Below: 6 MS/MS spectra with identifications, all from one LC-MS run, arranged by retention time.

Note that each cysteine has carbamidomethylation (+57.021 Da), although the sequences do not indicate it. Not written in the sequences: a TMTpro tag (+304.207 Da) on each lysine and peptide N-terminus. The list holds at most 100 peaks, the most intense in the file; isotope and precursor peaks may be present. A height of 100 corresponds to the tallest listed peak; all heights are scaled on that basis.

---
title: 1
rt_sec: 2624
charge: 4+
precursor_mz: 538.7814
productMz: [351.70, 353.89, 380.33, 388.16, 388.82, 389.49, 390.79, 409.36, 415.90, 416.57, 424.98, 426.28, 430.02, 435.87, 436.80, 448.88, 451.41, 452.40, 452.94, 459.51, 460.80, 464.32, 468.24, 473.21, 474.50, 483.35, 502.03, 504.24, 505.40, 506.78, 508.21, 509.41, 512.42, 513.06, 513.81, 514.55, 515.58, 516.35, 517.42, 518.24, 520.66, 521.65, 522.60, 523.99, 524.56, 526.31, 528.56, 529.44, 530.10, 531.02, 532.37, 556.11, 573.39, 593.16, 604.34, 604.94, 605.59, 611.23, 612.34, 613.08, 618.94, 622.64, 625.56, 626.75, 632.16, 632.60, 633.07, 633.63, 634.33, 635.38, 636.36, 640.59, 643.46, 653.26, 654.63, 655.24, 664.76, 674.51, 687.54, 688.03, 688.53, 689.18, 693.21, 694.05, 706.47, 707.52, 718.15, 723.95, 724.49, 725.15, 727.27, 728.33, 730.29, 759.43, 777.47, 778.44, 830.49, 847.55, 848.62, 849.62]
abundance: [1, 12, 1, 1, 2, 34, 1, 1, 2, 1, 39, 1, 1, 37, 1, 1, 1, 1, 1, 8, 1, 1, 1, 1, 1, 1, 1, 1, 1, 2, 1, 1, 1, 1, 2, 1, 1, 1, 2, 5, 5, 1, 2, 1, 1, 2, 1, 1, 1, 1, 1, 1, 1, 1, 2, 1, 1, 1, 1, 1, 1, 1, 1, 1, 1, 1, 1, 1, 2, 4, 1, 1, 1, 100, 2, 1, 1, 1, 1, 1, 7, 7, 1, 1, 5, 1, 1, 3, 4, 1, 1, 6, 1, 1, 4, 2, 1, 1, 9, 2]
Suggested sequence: TGGDAAAPGAAGTQAELPHR (fairly high, 90%)
Calculated monoisotopic mass: 2151.0993 Da; Precursor mass error: -1.3 ppm; Cleavages seen: 4 of 19; From protein: Protein ERGIC-53 (Lman1, Q9D0F3); Location: 33-52; Stretches of unproven order: T1-D4, P8-R20
Peak labels: 353.89 is b5++; 389.49 is b6++; 424.98 is b7++; 435.87 is y13+++; 459.51 is y14+++; 506.78 is y16+++; 635.38 is b4; 636.36 is b4 isotope; 653.26 is y13++; 706.47 is b5; 707.52 is b5 isotope; 723.95 is y15++; 777.47 is b6; 778.44 is b6 isotope; 848.62 is b7; 849.62 is b7 isotope

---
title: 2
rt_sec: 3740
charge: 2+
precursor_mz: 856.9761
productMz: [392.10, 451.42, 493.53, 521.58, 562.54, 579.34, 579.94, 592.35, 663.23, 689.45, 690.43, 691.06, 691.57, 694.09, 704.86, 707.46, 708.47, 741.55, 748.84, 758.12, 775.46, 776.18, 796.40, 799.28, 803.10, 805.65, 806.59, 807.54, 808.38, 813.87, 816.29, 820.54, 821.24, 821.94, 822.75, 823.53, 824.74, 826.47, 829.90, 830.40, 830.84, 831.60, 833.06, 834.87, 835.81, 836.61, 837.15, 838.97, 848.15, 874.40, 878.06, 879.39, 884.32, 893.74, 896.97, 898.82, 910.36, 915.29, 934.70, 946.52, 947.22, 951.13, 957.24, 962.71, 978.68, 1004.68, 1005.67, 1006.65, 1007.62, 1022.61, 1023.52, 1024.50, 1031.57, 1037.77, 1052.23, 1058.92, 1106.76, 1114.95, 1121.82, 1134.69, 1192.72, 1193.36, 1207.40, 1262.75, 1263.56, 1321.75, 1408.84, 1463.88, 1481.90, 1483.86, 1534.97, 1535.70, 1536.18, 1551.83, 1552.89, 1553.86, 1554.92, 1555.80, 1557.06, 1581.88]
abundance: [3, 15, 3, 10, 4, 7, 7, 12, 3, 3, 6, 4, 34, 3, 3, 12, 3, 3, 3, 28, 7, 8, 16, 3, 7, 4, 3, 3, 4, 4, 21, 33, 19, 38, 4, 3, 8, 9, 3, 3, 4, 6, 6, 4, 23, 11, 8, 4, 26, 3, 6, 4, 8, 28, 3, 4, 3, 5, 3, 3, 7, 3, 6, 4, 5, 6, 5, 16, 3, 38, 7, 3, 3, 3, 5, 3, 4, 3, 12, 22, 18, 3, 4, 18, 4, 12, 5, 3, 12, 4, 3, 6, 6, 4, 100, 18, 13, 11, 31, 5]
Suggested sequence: SEAVEWQQK (high, 99%)
Calculated monoisotopic mass: 1711.9390 Da; Precursor mass error: -0.8 ppm; Cleavages seen: 8 of 8; From protein: Moesin (Msn, P26041); Location: 440-448; Stretches of unproven order: none
Peak labels: 451.42 is y1; 521.58 is b2; 562.54 is y2-NH3; 592.35 is b3; 691.57 is b4; 707.46 is y3; 708.47 is y3 isotope; 820.54 is b5; 848.15 is prec-H2O++; 893.74 is y4; 1004.68 is y5-H2O; 1006.65 is b6; 1007.62 is b6 isotope; 1022.61 is y5; 1023.52 is y5 isotope; 1121.82 is y6; 1134.69 is b7; 1192.72 is y7; 1262.75 is b8; 1263.56 is b8 isotope; 1321.75 is y8

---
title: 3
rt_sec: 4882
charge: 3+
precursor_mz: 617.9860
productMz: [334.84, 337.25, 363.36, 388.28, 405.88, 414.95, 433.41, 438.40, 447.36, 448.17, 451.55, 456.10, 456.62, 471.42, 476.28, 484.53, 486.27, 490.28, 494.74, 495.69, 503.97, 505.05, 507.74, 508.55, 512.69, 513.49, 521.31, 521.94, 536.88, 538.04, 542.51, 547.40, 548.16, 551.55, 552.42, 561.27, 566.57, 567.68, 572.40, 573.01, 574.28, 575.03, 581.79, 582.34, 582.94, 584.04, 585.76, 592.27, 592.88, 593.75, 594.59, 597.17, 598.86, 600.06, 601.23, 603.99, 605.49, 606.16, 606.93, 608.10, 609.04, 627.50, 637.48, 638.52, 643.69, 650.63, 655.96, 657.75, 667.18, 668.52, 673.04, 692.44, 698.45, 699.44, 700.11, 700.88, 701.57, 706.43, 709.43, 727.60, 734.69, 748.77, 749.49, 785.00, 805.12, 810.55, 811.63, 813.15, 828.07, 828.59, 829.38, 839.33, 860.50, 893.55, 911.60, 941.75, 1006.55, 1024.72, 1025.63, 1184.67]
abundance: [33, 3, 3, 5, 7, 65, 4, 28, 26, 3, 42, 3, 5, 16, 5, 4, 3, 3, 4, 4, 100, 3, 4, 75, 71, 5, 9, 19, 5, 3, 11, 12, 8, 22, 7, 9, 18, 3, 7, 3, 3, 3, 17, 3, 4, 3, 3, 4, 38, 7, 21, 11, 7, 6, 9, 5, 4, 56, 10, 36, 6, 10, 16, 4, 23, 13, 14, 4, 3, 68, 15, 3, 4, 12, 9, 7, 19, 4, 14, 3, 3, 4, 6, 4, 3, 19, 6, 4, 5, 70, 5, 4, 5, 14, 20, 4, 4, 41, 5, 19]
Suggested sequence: CMLTTLCCGK (high, 99%)
Calculated monoisotopic mass: 1850.9372 Da; Precursor mass error: -0.6 ppm; Cleavages seen: 7 of 9; From protein: Rhodopsin (Rho, P15409); Location: 316-325; Stretches of unproven order: C1-L3
Peak labels: 334.84 is y3++; 414.95 is y4++; 433.41 is y1-H2O; 447.36 is b5-H2O++; 451.55 is y1; 471.42 is y5++; 503.97 is b6-H2O++; 508.55 is y2; 512.69 is b6++; 521.94 is y6++; 572.40 is y7++; 592.88 is b7++; 668.52 is y3; 673.04 is b8++; 701.57 is b9++; 709.43 is b3; 810.55 is b4; 811.63 is b4 isotope; 828.59 is y4; 893.55 is b5-H2O; 911.60 is b5; 1024.72 is b6; 1184.67 is b7

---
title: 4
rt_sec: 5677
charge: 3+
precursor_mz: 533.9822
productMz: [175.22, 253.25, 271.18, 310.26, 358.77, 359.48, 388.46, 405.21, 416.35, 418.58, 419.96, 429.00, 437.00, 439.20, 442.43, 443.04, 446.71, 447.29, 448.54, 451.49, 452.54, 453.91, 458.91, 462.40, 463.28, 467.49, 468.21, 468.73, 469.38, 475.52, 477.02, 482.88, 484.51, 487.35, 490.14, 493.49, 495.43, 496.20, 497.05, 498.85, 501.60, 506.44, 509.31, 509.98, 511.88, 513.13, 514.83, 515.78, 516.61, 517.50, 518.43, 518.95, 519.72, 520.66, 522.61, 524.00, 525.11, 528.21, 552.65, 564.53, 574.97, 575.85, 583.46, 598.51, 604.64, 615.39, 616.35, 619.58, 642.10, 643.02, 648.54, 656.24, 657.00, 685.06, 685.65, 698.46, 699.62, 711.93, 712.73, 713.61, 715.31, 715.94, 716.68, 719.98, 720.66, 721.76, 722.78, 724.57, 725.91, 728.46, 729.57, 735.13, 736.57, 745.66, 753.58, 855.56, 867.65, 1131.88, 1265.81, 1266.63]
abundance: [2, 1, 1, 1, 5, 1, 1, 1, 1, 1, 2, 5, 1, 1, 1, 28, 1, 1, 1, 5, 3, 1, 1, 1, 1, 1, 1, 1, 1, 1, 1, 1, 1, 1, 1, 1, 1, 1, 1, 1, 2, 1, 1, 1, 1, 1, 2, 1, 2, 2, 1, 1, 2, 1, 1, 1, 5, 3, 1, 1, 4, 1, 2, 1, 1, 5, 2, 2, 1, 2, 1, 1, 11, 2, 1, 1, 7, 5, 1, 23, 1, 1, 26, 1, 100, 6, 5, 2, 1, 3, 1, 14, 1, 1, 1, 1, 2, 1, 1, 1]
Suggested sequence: FYLRPPSFLR (high, 99%)
Calculated monoisotopic mass: 1598.9258 Da; Precursor mass error: -0.6 ppm; Cleavages seen: 7 of 9; From protein: Alpha-crystallin B chain (Cryab, P23927); Location: 47-56; Stretches of unproven order: F1-Y2, P6-S7
Peak labels: 175.22 is y1; 358.77 is y6++; 443.04 is b4++; 528.21 is prec-H2O+++; 583.46 is b7++; 615.39 is b2; 616.35 is b2 isotope; 619.58 is y5; 657.00 is b8++; 713.61 is b9++; 716.68 is y6; 728.46 is b3; 729.57 is b3 isotope; 867.65 is b4-NH3

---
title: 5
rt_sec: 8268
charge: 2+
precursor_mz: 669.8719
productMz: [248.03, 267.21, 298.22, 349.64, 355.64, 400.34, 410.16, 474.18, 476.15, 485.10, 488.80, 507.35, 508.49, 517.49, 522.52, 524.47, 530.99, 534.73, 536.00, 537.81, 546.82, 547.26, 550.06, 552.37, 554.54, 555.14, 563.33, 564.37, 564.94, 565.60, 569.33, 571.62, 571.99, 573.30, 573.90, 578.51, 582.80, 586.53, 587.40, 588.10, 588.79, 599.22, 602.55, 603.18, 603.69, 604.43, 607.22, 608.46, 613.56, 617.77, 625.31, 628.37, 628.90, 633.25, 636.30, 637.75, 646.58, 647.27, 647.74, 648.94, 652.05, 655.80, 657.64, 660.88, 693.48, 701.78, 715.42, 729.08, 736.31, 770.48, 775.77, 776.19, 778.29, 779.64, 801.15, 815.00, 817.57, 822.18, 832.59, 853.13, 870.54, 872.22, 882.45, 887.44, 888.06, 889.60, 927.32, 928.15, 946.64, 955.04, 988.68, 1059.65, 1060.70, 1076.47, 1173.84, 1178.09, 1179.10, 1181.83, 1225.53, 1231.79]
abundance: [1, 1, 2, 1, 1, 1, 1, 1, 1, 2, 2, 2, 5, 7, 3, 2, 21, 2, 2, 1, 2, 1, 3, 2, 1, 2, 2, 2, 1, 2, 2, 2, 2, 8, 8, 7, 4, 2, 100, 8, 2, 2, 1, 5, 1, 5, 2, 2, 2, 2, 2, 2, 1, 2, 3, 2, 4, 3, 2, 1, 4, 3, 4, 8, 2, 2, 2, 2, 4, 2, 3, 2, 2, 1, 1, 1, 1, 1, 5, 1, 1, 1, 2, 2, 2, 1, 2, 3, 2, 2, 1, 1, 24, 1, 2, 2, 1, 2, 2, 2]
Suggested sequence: LVEWGGGGIF (fairly high, 90%)
Calculated monoisotopic mass: 1337.7304 Da; Precursor mass error: -0.9 ppm; Cleavages seen: 5 of 9; From protein: PHD finger protein 1 (Phf1, Q9Z1B8); Location: 550-559; Stretches of unproven order: L1-V2, I9-F10
Peak labels: 517.49 is b2; 646.58 is b3; 693.48 is y7; 832.59 is b4; 946.64 is b6; 1060.70 is b8

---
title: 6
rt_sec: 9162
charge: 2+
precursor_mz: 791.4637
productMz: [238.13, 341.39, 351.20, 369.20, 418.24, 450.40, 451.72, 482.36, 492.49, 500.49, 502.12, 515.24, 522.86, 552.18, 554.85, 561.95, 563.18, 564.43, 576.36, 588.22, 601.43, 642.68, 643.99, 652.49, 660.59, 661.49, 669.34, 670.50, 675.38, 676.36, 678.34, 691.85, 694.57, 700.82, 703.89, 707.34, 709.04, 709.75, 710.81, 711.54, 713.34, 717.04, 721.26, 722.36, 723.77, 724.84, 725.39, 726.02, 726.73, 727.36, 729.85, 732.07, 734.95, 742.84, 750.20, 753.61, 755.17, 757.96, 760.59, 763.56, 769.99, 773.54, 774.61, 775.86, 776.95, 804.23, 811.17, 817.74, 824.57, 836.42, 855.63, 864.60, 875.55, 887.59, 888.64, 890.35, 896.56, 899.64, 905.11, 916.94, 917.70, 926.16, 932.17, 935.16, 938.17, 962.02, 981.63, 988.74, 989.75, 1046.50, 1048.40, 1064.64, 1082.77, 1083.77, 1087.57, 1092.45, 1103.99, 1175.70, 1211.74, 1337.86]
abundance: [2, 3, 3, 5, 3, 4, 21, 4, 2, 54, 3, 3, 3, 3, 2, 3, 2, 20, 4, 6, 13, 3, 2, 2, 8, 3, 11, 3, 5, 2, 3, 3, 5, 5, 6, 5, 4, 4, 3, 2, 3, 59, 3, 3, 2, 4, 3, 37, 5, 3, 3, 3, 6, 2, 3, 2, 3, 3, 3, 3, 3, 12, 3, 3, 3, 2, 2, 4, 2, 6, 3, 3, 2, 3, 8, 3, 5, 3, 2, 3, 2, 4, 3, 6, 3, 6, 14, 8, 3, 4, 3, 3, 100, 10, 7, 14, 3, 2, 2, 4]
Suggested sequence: ILYTWTPGTLL (fairly high, 95%)
Calculated monoisotopic mass: 1580.9139 Da; Precursor mass error: -0.6 ppm; Cleavages seen: 4 of 10; From protein: Synaptojanin-1 (Synj1, Q8CHC4); Location: 837-847; Stretches of unproven order: I1-Y3, T4-W5, P7-T9
Peak labels: 500.49 is y5; 601.43 is y6; 694.57 is b3; 888.64 is y8; 981.63 is b5; 1064.64 is b6-H2O; 1082.77 is b6; 1083.77 is b6 isotope; 1337.86 is b9

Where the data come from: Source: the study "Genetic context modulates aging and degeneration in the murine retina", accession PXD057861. Sample source (organism): Mus musculus. Enzymatic digestion was performed using trypsin. Tandem mass spectra were obtained on Orbitrap Eclipse by means of CID fragmentation. Fragment m/z values are accurate only to about 0.5.